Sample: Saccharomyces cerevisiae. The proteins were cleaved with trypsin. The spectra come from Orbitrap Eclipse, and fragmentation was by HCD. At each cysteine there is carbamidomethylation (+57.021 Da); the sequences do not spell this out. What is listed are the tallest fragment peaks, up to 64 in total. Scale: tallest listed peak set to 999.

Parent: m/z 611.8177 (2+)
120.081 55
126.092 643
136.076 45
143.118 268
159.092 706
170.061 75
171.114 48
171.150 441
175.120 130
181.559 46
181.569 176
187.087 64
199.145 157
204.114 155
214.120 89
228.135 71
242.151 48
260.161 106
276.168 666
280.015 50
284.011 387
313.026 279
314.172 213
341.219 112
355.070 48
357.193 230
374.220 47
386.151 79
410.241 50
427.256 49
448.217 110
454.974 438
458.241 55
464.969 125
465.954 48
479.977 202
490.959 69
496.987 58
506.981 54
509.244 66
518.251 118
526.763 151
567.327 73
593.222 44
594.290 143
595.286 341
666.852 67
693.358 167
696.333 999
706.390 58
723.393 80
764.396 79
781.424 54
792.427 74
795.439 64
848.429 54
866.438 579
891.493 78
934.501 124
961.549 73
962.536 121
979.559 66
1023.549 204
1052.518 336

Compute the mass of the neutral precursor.
The m/z less the proton mass (1.00728), all multiplied by 2, is 1221.621 Da.

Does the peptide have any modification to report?
Yes: acetylation on K4.

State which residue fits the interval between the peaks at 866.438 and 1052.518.
That is a gap of 186.080, so it matches tryptophan (W) (residue mass 186.079).

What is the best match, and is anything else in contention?
1) GIWK[Acetyl]TFGDTR | 0.99

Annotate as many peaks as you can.
imm F 120.08
imm K(ac)-NH3 126.09
a2 143.12
imm W 159.09
b2 171.11
y1 175.12
y2 276.17
b3 357.19
y4 448.22
WK[Acetyl]T internal 458.24
y8-NH3++ 518.25
y8++ 526.76
y5 595.29
y6 696.33
y7-H2O 848.43
y7 866.44
y8 1052.52

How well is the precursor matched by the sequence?
Calculation gives m/z 611.8144, hence an error of +5.4 ppm.

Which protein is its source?
Lysophospholipase NTE1 (NTE1, Q04958), residues 1461 to 1470.